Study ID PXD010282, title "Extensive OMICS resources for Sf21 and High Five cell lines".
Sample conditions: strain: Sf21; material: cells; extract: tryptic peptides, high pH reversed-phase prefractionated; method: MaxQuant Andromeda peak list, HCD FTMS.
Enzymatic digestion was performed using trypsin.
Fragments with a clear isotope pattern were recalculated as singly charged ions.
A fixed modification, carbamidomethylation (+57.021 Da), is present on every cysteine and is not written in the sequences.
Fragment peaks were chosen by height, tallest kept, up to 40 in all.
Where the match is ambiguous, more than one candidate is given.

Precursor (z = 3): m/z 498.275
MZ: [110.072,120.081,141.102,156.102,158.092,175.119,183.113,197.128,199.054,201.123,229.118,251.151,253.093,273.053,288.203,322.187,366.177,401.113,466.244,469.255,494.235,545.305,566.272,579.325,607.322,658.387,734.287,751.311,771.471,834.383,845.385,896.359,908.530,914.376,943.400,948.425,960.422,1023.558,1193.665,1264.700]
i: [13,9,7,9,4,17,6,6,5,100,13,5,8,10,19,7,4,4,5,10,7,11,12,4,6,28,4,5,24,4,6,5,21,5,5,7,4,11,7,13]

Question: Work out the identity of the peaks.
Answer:
  175.119 y1 +R
  288.203 y2 +L
  545.305 y4 +QE
  658.387 y5 +I
  771.471 y6 +L
  908.530 y7 +H
  1023.558 y8 +D
  1193.665 y10 +GL
  1264.700 y11 +A
  229.118 b2 +DI
  158.092 y1-17
  201.123 a2
  251.151 int(HL)
  253.093 int(DH)
  366.177 int(LDH)
  110.072 imm. H

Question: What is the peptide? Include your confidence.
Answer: DIAGLDHLIQELR, 0.99

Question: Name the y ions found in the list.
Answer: y1, y2, y4, y5, y6, y7, y8, y10 and y11.